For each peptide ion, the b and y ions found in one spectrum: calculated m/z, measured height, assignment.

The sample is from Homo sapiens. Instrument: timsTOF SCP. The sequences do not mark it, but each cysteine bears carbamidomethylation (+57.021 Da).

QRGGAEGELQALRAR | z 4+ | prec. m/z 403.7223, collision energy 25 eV
827.521 | 58.7 y7
714.437 | 37.5 y6
656.311 | 76.3 b7
607.336 | 41.3 y11^2+
599.290 | 57.5 b6
586.378 | 56.2 y5
571.817 | 61.2 y10^2+
515.341 | 45.0 y4
507.296 | 95.0 y9^2+
470.247 | 80.0 b5
414.264 | 87.5 y7^2+
399.210 | 81.2 b4
293.693 | 100.0 y5^2+
285.167 | 91.3 b2
246.156 | 52.5 y2

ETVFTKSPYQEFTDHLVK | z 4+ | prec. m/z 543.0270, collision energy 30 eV
988.510 | 43.2 y8
859.467 | 44.2 y7
846.933 | 45.3 y14^2+
793.409 | 45.3 b7
732.362 | 54.7 y12^2+
712.399 | 38.9 y6
688.846 | 92.6 y11^2+
611.351 | 64.2 y5
578.282 | 76.9 b5
496.324 | 37.9 y4
494.759 | 77.9 y8^2+
477.234 | 100.0 b4
430.237 | 55.8 y7^2+
359.265 | 64.2 y3
246.181 | 38.9 y2

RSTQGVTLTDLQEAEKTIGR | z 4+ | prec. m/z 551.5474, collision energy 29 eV
1031.548 | 18.9 y9
903.489 | 33.7 y8
843.468 | 3.6 b8
787.923 | 25.7 y14^2+
774.447 | 39.0 y7
737.399 | 21.3 y13^2+
730.384 | 49.0 b7
703.410 | 18.5 y6
680.857 | 48.2 y12^2+
630.333 | 83.2 y11^2+
629.337 | 29.3 b6
574.367 | 20.9 y5
572.820 | 5.2 y10^2+
530.275 | 100.0 b10^2+
530.268 | 49.0 b5
516.278 | 14.5 y9^2+
473.247 | 21.3 b4
472.762 | 26.9 b9^2+
452.248 | 31.7 y8^2+
446.272 | 15.7 y4
387.727 | 47.4 y7^2+
365.696 | 43.4 b7^2+
345.224 | 22.5 y3
345.188 | 12.0 b3
315.172 | 26.5 b6^2+
265.638 | 40.2 b5^2+
244.140 | 14.1 b2
237.127 | 28.9 b4^2+

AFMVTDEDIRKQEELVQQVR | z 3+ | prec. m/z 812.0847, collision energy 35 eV
1306.646 | 11.5 b11
1182.105 | 26.2 y19^2+
1108.571 | 32.8 y18^2+
1043.050 | 63.4 y17^2+
1000.542 | 25.7 y8
993.516 | 100.0 y16^2+
942.992 | 55.2 y15^2+
909.366 | 5.5 b8
885.479 | 17.5 y14^2+
871.500 | 32.3 y7
820.958 | 25.7 y13^2+
763.444 | 86.9 y12^2+
742.457 | 17.5 y6
665.296 | 9.8 b6
653.827 | 63.4 b11^2+
629.373 | 31.7 y5
564.804 | 20.8 y9^2+
550.269 | 38.3 b5
530.305 | 40.4 y4
449.222 | 29.5 b4
402.246 | 45.4 y3
350.153 | 79.8 b3
274.187 | 26.8 y2
219.113 | 29.0 b2

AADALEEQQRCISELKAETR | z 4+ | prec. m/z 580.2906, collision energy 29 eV
1046.584 | 7.1 y9
1031.023 | 24.6 y17^2+
995.505 | 38.9 y16^2+
938.963 | 38.9 y15^2+
933.500 | 77.0 y8
874.441 | 39.7 y14^2+
846.468 | 42.8 y7
809.920 | 67.5 y13^2+
745.891 | 27.0 y12^2+
717.425 | 18.2 y6
681.862 | 42.1 y11^2+
636.786 | 63.5 b11^2+
604.341 | 46.0 y5
571.272 | 56.3 b6
556.770 | 46.8 b10^2+
476.246 | 100.0 y4
467.254 | 55.6 y8^2+
442.230 | 41.3 b5
359.216 | 33.3 y6^2+
329.146 | 65.9 b4
276.167 | 58.0 y2
258.108 | 73.0 b3

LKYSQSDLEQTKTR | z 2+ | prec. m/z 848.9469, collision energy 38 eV
1205.612 | 65.9 y10
1077.553 | 75.6 y9
990.521 | 100.0 y8
707.372 | 90.2 b6
633.368 | 53.7 y5
405.250 | 87.8 b3

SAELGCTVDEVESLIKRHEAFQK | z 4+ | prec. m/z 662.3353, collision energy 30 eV
1123.565 | 9.7 y19^2+
964.515 | 87.1 y16^2+
915.480 | 94.6 y7
792.946 | 46.2 y13^2+
678.891 | 70.9 y11^2+
622.320 | 62.4 y5
493.277 | 31.2 y4
401.203 | 82.8 b4
288.119 | 100.0 b3

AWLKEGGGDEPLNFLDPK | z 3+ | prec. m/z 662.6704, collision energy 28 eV
1043.479 | 22.9 b10
943.525 | 34.4 y8
914.437 | 27.1 b9
871.923 | 37.5 b16^2+
864.944 | 54.2 y16^2+
846.472 | 33.3 y7
799.410 | 40.6 b8
744.354 | 20.8 y14^2+
742.388 | 67.7 b7
733.388 | 37.5 y6
684.333 | 56.2 b13^2+
628.345 | 77.1 b5
627.312 | 19.8 b12^2+
619.345 | 67.7 y5
570.770 | 74.0 b11^2+
522.243 | 87.5 b10^2+
499.303 | 57.3 b4
472.277 | 100.0 y4
472.266 | 58.3 y8^2+
371.208 | 69.8 b3
359.193 | 50.0 y3
258.124 | 69.8 b2
244.166 | 50.0 y2

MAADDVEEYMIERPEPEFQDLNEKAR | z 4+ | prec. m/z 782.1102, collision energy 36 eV
1346.670 | 46.8 y11
1197.573 | 75.3 y19^2+
1051.520 | 61.0 y17^2+
986.000 | 63.6 y16^2+
973.506 | 11.7 y8
929.458 | 57.1 y15^2+
861.329 | 71.4 b8
845.448 | 27.3 y7
738.360 | 59.7 y12^2+
732.287 | 79.2 b7
730.421 | 67.5 y6
617.337 | 66.2 y5
603.244 | 68.8 b6
504.176 | 29.9 b5
503.294 | 90.9 y4
423.227 | 100.0 y7^2+
389.149 | 97.4 b4
274.122 | 55.9 b3